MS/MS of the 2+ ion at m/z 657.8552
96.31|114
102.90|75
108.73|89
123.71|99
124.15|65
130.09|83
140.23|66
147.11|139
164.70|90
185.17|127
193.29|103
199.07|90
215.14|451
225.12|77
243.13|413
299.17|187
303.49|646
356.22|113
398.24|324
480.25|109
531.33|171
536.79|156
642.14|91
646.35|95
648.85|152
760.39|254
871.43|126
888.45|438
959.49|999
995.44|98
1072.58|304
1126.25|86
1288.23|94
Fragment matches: 147.11 -> y1 +K, 531.33 -> y4 +RLD, 646.35 -> y5 +D, 760.39 -> y6 +N, 888.45 -> y7 +Q, 959.49 -> y8 +A, 480.25 -> y8++, 1072.58 -> y9 +I, 536.79 -> y9++, 243.13 -> b2 +EL, 356.22 -> b3 +I, 130.09 -> y1-NH3, 871.43 -> y7-NH3, 225.12 -> b2-H2O, 215.14 -> a2, 648.85 -> parent-H2O++
Ranking:
1. ELIAQNDRLDK | secure, 99%
Molecular formula: C55H95N17O20
Theoretical neutral mass: 1313.6939 Da
Precursor mass error: +1.5 ppm
Bonds covered: 7 of 10
Measured neutral mass: 1313.696 Da
Order taken from the database: E1-L2, R8-D10

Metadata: Organism: Drosophila melanogaster. Sample details: material: cultured cells; medium: Schneider's Drosophila medium; time: 48 h. The digestion used trypsin. Run on Q Exactive HF, fragmented with HCD.